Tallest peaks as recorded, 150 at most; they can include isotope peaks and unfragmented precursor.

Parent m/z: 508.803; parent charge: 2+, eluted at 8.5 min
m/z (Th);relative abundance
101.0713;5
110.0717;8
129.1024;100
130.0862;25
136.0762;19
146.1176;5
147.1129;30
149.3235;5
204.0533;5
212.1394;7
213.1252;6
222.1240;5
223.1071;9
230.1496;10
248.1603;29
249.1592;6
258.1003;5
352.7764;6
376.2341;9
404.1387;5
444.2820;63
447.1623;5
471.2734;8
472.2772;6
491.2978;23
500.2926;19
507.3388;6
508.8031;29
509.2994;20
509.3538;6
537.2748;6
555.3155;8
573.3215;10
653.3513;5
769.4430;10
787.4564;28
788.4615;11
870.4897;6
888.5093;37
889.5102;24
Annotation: 147.1129 = y1, 248.1603 = y2, 444.2820 = y4, 787.4564 = y7, 888.5093 = y8, 230.1496 = b2, 573.3215 = b5, 769.4430 = b7, 870.4897 = b8, 129.1024 = y1-H2O, 130.0862 = y1-NH3, 212.1394 = b2-H2O, 213.1252 = b2-NH3, 555.3155 = b5-H2O, 653.3513 = b6-NH3, 500.2926 = precursor-NH3^2+, 508.8031 = precursor^2+, 788.4615 = y7 13C, 889.5102 = y8 13C
Peptide call: KTETLPVTK [firm, 99%]
Formula: C45H81N11O15
Theoretical neutral mass: 1015.5914 Da
Explained intensity: 73%
Bonds covered: 5 of 8

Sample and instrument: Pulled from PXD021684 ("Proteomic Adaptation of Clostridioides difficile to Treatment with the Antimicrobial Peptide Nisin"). Sample organism: Clostridioides difficile 630. The digesting enzyme was trypsin. Fragmentation was done with HCD.